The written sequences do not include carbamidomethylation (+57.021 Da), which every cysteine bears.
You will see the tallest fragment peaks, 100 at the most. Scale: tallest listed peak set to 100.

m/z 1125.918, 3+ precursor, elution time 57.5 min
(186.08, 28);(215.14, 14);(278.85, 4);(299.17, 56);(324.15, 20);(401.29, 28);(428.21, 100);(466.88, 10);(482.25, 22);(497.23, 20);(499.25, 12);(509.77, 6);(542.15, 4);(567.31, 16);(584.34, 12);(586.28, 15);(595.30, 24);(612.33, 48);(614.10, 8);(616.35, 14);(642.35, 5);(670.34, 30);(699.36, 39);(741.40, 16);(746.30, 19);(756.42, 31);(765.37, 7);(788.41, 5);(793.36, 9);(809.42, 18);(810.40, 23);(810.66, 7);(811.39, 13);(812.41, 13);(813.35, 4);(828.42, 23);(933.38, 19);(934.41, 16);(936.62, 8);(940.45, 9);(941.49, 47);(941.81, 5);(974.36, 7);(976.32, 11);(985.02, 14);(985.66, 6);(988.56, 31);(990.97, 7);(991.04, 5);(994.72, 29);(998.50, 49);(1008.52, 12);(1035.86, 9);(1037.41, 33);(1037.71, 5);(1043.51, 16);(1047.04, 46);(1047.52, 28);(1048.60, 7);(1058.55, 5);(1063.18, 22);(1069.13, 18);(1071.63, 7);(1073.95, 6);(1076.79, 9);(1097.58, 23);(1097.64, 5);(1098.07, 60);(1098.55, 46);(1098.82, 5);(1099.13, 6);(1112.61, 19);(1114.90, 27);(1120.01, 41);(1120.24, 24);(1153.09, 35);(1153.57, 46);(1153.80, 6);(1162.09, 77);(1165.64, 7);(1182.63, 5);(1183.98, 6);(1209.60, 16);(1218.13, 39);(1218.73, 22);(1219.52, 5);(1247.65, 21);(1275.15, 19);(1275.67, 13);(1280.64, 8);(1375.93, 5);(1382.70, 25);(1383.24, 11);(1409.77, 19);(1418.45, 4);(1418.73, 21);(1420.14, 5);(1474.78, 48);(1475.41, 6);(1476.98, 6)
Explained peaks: 401.29 = y3 +LLR; 1112.61 = y9; 1275.67 = y10 +Y; 998.50 = y16²⁺; 1047.04 = y17²⁺ +P; 1097.58 = y18²⁺ +T; 1218.13 = y20²⁺ +LQ; 1382.70 = y23²⁺ +SEI; 1474.78 = y25²⁺ +IA; 186.08 = b2 +NA; 299.17 = b3 +L; 428.21 = b4 +E; 612.33 = b6 +IA; 699.36 = b7 +S; 828.42 = b8 +E; 941.49 = b9 +I; 1182.63 = b11 +LQ; 940.45 = y15-NH3²⁺; 1153.09 = y19-NH3²⁺; 1209.60 = y20-NH3²⁺; 595.30 = b6-NH3; 810.40 = b8-H2O; 811.39 = b8-NH3; 584.34 = a6; 1120.24 = prec-NH3³⁺
First choice: NALEIASEILQTPVTEYDLYSHTSIWLLR
Certainty: probable, 90%
Other possibilities: n/a
Calculated monoisotopic mass: 3374.7398 Da; Intensity explained: 41%; Bond coverage: 13 of 28; Protein's organism: Homo sapiens

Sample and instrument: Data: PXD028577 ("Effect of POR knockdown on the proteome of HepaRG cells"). The sample was prepared from Homo sapiens. Sample details: strain: HepaRG; material: differentiated HepaRG cells; genotype: vector control. The protein sample was treated with trypsin for digestion. The instrument was 6550 iFunnel Q-TOF LC/MS.